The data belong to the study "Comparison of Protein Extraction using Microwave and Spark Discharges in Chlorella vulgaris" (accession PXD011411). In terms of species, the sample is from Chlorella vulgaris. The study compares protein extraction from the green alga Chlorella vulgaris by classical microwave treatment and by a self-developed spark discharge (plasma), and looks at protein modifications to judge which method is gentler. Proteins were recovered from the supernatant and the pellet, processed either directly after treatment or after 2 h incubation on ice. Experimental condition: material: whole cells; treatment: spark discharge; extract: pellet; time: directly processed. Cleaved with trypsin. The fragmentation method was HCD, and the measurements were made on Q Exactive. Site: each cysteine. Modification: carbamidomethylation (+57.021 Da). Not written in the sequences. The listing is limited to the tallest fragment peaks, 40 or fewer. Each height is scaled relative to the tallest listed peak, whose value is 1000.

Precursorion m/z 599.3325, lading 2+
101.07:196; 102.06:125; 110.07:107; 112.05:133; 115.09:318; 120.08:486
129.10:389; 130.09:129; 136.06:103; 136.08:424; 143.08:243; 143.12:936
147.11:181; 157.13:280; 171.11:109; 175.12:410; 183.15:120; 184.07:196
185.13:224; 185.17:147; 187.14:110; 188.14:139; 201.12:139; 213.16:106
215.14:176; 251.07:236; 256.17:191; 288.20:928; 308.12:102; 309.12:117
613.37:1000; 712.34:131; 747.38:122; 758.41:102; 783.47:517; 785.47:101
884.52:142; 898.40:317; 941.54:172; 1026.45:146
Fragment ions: 613.37: y5; 288.20: y2; 783.47: y7; 175.12: y1; 115.09: a2; 143.08: b2; 941.54: y9; 884.52: y8
Proposed peptide: AANGTGLPIDLR
Conf.: 99%
Modified residues: none; Theoretical neutral mass: 1196.6513 Da; Mass error: -0.7 ppm; Bond coverage: 7 of 11; Protein: Uncharacterized protein (D9Q98_005675, A0A9D4TMB2); Specificity: one end was not made by the enzyme